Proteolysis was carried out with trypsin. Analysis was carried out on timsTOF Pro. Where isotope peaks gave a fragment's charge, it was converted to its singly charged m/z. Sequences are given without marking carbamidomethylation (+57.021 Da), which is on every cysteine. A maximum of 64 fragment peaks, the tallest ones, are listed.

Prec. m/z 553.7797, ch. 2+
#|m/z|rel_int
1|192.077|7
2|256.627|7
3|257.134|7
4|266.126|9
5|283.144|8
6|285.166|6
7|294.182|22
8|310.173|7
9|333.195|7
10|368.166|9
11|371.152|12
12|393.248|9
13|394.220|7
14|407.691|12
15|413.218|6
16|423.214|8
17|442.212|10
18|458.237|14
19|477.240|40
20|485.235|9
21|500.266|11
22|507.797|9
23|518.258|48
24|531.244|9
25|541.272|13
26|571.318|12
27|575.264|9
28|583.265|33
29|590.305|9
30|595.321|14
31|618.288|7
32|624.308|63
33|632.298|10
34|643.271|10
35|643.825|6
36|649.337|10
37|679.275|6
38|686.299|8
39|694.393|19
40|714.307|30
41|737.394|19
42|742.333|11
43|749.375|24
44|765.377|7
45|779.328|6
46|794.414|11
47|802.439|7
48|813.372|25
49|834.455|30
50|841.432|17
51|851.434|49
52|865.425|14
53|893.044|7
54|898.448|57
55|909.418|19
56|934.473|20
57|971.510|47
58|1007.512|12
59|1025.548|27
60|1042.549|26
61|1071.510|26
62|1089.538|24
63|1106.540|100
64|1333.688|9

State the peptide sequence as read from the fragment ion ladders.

Precursor m/z 553.7797, charge 2+, neutral mass 1105.545 Da.

The y ions, taken from the C-terminus, build up from water plus a proton (19.018):
y2 294.182: +275.164 = maybe F + K; order not shown
y3 393.248: +99.066 = V
y5 595.321: +202.073 = maybe A + M, or D + S; order not shown
y6 694.393: +99.072 = V
y7 841.432: +147.039 = M(+15.99)
y8 898.448: +57.016 = G
What remains between the final y ion and the whole peptide (MH+)? 208.10 = maybe A + H; order not shown

b series read N-terminus first; origin at a proton (1.007):
b 266.126: +265.119 = maybe H + Q; order not shown
b 583.265: +317.139 = maybe M + W; order not shown
b 714.307: +131.042 = M
b 813.372: +99.065 = V
Difference between MH+ less water and the last b ion: 275.17 = maybe F + K; order not shown

Between the cleavages of b 583.265 and y 595.321, by the precursor mass: 71.03 = A

Reading, N- to C-terminus: (208.10 Da)GM[Oxidation]VAMV(275.164 Da) (unresolved stretches are given as masses).

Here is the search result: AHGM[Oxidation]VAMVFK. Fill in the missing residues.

AH weighs 208.096, for the gap of 208.10.
FK weighs 275.163, for the gap of 275.164.
The whole peptide comes to 1105.541 Da, against 1105.545 measured.

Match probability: 99%
Assignments: {"266.126": "b3", "294.182": "y2", "393.248": "y3", "518.258": "y9++", "583.265": "b6", "595.321": "y5", "694.393": "y6", "714.307": "b7", "749.375": "b8-CH4SO", "813.372": "b8", "834.455": "y8-CH4SO", "841.432": "y7", "898.448": "y8", "971.510": "y9-CH4SO", "1106.540": "precursor"}